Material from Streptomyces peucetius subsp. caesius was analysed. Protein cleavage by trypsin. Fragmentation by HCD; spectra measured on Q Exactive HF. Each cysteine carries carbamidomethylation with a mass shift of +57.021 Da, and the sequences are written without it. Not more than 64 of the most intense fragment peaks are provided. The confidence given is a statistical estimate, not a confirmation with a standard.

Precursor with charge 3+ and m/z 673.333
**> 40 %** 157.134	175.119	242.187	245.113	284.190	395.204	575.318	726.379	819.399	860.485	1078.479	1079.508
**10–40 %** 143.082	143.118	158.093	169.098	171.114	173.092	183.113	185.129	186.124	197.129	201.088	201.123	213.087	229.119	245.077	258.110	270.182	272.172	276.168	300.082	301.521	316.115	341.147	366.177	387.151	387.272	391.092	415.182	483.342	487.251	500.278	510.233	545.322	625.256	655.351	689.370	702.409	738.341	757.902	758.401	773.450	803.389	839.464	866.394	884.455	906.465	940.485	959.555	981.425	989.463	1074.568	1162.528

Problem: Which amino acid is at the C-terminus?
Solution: Arginine, symbol R.

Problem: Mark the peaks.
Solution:
y1 +R 175.119
y3 +YG 395.204
y4 +D 510.233
y5 +D 625.256
y6 +L 738.341
y7 +Q 866.394
y8 +D 981.425
y9 +P 1078.479
b2 +KG 186.124
b5 +SVD 487.251
b7 +PA 655.351
b8 +A 726.379
b9 +L 839.464
y1-17 158.093
b2-17 169.098
b16-18^2+ 803.389
int(PDQ) 341.147

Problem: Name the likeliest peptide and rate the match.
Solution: KGSVDPAALTPDQLDDYGR
Confidence: 0.99

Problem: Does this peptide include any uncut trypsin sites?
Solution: After K1; 1 in total.

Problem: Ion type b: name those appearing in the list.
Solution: b2, b5, b7, b8 and b9.

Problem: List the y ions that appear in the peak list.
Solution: y1, y3, y4, y5, y6, y7, y8 and y9.

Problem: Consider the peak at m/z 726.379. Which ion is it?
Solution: m/z 726.379 is assigned as b8, that is, the first 8 residues (KGSVDPAA), charge 1+.